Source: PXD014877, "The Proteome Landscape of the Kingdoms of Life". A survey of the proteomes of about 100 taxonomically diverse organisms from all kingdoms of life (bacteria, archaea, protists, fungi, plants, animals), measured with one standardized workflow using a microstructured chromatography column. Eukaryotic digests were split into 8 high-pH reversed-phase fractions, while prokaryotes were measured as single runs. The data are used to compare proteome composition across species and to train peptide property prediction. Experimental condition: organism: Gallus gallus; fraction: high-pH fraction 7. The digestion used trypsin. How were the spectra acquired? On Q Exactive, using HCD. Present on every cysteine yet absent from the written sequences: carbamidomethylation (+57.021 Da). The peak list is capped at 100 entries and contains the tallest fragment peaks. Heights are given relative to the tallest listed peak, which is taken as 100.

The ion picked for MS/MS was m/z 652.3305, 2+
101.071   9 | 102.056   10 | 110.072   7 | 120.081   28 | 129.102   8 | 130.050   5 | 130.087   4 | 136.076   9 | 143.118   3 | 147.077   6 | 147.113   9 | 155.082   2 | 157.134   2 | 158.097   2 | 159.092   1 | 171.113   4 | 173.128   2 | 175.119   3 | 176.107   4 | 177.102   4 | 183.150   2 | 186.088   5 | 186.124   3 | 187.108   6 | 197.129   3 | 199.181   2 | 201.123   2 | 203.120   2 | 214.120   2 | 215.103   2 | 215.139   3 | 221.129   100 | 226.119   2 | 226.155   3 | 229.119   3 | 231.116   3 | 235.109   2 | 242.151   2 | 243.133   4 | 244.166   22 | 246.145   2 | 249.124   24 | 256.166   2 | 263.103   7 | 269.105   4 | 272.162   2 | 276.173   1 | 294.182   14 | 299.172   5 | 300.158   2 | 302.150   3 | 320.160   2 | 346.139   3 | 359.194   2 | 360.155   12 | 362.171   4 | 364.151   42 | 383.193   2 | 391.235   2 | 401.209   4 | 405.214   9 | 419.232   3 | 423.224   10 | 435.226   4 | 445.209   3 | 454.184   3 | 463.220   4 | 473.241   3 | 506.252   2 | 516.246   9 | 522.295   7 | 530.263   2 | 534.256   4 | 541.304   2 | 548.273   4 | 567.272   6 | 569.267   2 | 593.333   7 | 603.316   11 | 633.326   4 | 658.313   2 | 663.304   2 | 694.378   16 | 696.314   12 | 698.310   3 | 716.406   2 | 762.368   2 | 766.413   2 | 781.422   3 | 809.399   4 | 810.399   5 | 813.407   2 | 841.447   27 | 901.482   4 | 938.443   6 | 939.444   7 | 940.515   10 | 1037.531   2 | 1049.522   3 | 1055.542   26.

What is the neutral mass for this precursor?
Taking the proton mass 1.00728 off the m/z and then multiplying by 2 gives 1302.646 Da.

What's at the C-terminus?
Lysine, K.

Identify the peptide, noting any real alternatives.
* TFDVFTAVEFK, probability 0.99

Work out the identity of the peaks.
ion	m/z
y1	147.113
y2	294.182
y3	423.224
y4	522.295
y5	593.333
y6	694.378
y7	841.447
y8	940.515
y9	1055.542
b2	249.124
b3	364.151
b4	463.220
y1-H2O	129.102
y1-NH3	130.087
y2-H2O	276.173
y3-H2O	405.214
y9-H2O	1037.531
b2-H2O	231.116
b3-H2O	346.139
b4-H2O	445.209
a2	221.129
a4	435.226
int(AV-CO)	143.118
int(AV)	171.113
int(DV-CO)	187.108
int(VE-CO)	201.123
int(DV)	215.103
int(VE)	229.119
int(FD-CO)	235.109
int(FD)	263.103
int(TAV)	272.162
int(AVE)	300.158
int(FTA-H2O)	302.150
int(FTA)	320.160
int(FDV)	362.171
int(VFTA)	419.232
immonium E	102.056
immonium F	120.081
Apparently also in the isolation window: HMANLEIELGQLPFDPK, 3+, precursor 651.34. Ions: y2 244.166, b2 269.105, y3 359.194, b4 454.184, b5 567.272, y5 603.316, b6 696.314, b7 809.399, y8 901.482, b8 938.443